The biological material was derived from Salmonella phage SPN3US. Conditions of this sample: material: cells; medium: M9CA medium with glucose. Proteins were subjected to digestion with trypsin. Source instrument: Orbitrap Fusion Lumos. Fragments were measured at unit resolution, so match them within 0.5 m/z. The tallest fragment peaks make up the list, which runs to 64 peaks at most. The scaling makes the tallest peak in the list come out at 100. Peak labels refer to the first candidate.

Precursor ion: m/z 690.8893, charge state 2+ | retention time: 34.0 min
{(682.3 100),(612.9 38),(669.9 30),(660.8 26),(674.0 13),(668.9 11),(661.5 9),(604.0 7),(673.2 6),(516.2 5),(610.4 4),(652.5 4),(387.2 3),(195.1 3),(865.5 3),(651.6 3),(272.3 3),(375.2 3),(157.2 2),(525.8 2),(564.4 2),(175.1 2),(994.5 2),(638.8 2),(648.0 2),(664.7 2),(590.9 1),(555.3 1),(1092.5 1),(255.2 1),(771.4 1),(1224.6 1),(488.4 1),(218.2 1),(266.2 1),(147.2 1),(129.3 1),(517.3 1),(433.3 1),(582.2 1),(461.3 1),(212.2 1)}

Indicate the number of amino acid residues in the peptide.
A total of 11 residues.

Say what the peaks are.
m/z 682.3: precursor-H2O²⁺
m/z 612.9: y10²⁺
m/z 516.2: b4
m/z 610.4: y5
m/z 387.2: b3
m/z 865.5: y7
m/z 272.3: y2
m/z 157.2: y1-H2O
m/z 175.1: y1
m/z 771.4: b6
m/z 517.3: b4 13C

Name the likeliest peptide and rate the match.
RTEEVRPLQPR (prob. 99%)

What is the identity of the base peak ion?
m/z 682.3: precursor-H2O²⁺, the whole peptide after loss of water.

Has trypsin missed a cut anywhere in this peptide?
1 in total, after R1.

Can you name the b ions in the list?
b3, b4 and b6.